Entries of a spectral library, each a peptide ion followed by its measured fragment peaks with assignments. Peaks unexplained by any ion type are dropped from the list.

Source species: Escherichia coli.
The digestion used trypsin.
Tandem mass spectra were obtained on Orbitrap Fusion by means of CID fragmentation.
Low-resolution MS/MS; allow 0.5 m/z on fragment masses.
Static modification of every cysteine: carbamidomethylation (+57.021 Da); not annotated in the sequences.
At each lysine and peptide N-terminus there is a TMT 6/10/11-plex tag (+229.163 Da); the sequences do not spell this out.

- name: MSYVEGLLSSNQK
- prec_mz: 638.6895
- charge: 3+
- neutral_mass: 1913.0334
Peak m/z | abundance | Annotation
:--- | :--- | :---
376.2 | 55 | y1+
377.3 | 4 | y1+ M+1
396.8 | 9 | y5++
448.7 | 8 | b6++
453.3 | 4 | y6++
504.3 | 23 | y2+
505.2 | 50 | b7++
510.3 | 15 | y7++
561.9 | 100 | b8++
596.3 | 15 | b9-H2O++
601.3 | 10 | y3-NH3+
605.5 | 61 | b9++
618.4 | 19 | y3+
619.3 | 5 | y3+ M+1
688.4 | 12 | y4-NH3+
696.8 | 8 | b11-H2O++
705.3 | 23 | y4+
706.3 | 7 | y4+ M+1
710.3 | 5 | b4+
769.8 | 43 | b12++
774.4 | 7 | y5-H2O+
775.4 | 18 | y5-NH3+
792.4 | 32 | y5+
793.5 | 11 | y5+ M+1
839.3 | 6 | b5+
888.5 | 5 | y6-NH3+
896.4 | 22 | b6+
897.3 | 7 | b6+ M+1
905.5 | 6 | y6+
1009.5 | 35 | b7+
1010.4 | 10 | b7+ M+1
1122.5 | 16 | b8+
1123.5 | 9 | b8+ M+1
//
Assignment confidence: 99%

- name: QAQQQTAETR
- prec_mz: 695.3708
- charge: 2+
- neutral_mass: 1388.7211
Peak m/z | abundance | Annotation
:--- | :--- | :---
276.1 | 35 | y2+
330.2 | 8 | a1+
358.2 | 19 | b1+
429.2 | 10 | b2+
557.2 | 14 | b3+
559.2 | 3 | y5-H2O+
577.2 | 7 | y5+
685.4 | 10 | b4+
686.3 | 41 | parent-H2O++
705.3 | 5 | y6+
785.5 | 3 | a5+
813.4 | 19 | b5+
833.4 | 11 | y7+
897.4 | 6 | b6-NH3+
914.3 | 11 | b6+
961.4 | 21 | y8+
985.6 | 25 | b7+
1032.4 | 47 | y9+
1033.3 | 8 | y9+ M+1
1086.5 | 5 | a8+
1097.4 | 10 | b8-NH3+
1114.5 | 100 | b8+
1115.4 | 11 | b8+ M+1
1187.7 | 6 | a9+
1215.6 | 8 | b9+
//
Assignment confidence: 99%

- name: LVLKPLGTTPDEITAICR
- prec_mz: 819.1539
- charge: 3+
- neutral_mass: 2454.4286
Peak m/z | abundance | Annotation
:--- | :--- | :---
343.2 | 19 | b1+
442.3 | 11 | b2+
456.9 | 61 | b4++
561.9 | 33 | b6++
590.4 | 20 | b7++
620.3 | 14 | y5+
640.8 | 25 | b8++
682.5 | 16 | b9-H2O++
691.6 | 88 | b9++
733.4 | 16 | y6+
797.7 | 84 | b11++
862.3 | 100 | y7+
863.5 | 19 | y7+ M+1
912.6 | 22 | b4+
918.5 | 18 | b13++
951.1 | 31 | y15++
969.1 | 21 | b14++
977.4 | 9 | y8+
1005.1 | 14 | b15++
1007.5 | 36 | y16++
1057.0 | 37 | y17++
1061.3 | 18 | b16++
1074.5 | 77 | y9+
1075.4 | 24 | y9+ M+1
1175.6 | 15 | y10+
1276.6 | 12 | y11+
1333.6 | 19 | y12+
1543.7 | 48 | y14+
1544.8 | 23 | y14+ M+1
//
Assignment confidence: 99%